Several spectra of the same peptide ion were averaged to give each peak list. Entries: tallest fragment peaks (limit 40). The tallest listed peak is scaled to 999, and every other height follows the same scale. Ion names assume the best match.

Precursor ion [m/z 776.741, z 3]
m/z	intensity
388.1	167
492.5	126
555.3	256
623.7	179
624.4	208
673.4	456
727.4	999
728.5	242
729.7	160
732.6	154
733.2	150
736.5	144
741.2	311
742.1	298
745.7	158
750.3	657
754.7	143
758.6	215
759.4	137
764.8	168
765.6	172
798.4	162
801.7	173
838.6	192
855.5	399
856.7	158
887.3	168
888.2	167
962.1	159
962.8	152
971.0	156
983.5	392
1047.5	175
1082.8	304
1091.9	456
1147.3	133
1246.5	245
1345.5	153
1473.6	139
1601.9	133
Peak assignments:
y3	388.1
y8++	492.5
b5	555.3
b11++	623.7
b12++	673.4
y6	727.4
y6 isotope	728.5
b7	798.4
b14++	801.7
y7	855.5
y15++	887.3
b17-H2O++	962.1
y8	983.5
b19-H2O++ or y9	1082.8
b19++	1091.9
b11	1246.5
b12	1345.5
b13	1473.6
b14	1601.9
Rank 1: QLEAINESFDVVQQPLEQLK - 90%
PTMs: none; Share of listed intensity explained: 56%; Protein match: RNA polymerase II-associated protein 1 homolog (SPAC664.03, Q9US06); Location: 157-176; Species: Schizosaccharomyces pombe; Residues the ladder does not order: Q1-I5, N6-E7, S8-V11, P15-E17, Q18-L19

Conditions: The biological material was derived from Schizosaccharomyces pombe. The experiment used CID for fragmentation. Fragment masses are of low resolution, good to about 0.5 m/z.